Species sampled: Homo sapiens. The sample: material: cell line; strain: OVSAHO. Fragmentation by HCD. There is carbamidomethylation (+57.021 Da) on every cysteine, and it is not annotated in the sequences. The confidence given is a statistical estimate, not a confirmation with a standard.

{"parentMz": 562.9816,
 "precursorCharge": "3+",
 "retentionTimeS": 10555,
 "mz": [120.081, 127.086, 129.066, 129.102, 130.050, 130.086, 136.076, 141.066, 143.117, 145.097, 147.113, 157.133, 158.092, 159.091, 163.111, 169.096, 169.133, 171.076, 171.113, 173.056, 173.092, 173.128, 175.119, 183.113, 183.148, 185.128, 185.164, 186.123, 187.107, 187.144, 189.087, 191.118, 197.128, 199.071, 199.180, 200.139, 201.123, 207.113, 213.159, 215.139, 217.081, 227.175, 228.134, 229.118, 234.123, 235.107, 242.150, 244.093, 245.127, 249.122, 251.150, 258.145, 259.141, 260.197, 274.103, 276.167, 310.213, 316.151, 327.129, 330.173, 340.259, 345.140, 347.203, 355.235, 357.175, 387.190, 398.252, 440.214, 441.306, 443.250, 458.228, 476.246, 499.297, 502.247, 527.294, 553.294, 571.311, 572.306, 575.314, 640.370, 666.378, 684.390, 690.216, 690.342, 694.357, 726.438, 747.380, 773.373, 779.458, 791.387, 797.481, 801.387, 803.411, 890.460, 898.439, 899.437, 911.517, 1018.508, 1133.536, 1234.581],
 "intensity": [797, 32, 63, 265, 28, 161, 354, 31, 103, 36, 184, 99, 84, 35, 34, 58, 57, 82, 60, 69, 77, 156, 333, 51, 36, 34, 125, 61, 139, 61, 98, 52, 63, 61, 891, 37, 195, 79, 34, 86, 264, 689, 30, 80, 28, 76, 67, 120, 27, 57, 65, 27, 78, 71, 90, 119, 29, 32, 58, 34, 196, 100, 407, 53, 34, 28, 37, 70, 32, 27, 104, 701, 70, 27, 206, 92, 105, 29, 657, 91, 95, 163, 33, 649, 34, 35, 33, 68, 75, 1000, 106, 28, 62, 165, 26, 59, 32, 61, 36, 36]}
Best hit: LLLLTDGAVTDVEATR - 0.99
Elemental formula: C73H127N19O26
Error: +1.8 ppm
Share of listed intensity explained: 64%
From protein: Copine-1 (CPNE1, Q99829)
Neutral mass: 1685.923 Da
Fragment ions: 791.387 [y7] | 199.180 [a2] | 476.246 [y4] | 227.175 [b2] | 575.314 [y5] | 690.342 [y6] | 347.203 [y3] | 175.119 [y1] | 217.081 [int. TD] | 340.259 [b3] | 201.123 [int. VT] | 890.460 [y8] | 173.128 [int. VT-CO] | 244.093 [int. DGA] | 276.167 [y2] | 797.481 [b8] | 143.117 [int. AV-CO] | 345.140 [int. TDGA] | 189.087 [int. TD-CO] | 274.103 [int. TDG] | 215.139 [int. LT] | 158.092 [y1-NH3] | 229.118 [int. VE] | 259.141 [y2-NH3] | 173.092 [int. AT] | 779.458 [b8-H2O] | 173.056 [int. DG] | 773.373 [y7-H2O] | 197.128 [int. LT-H2O] | 129.066 [int. GA] | 199.071 [int. TD-H2O] | 1018.508 [y10] | 187.144 [int. LT-CO] | 171.113 [int. AV] | 183.113 [int. VT-H2O] | 1234.581 [y12] | 1133.536 [y11] | 145.097 [int. AT-CO] | 726.438 [b7] | 330.173 [y3-NH3] | 316.151 [int. VTD] | 441.306 [int. LLLT] | 228.134 [int. GAV] | 387.190 [y7-H2O 2+] | 443.250 [int. LLTD]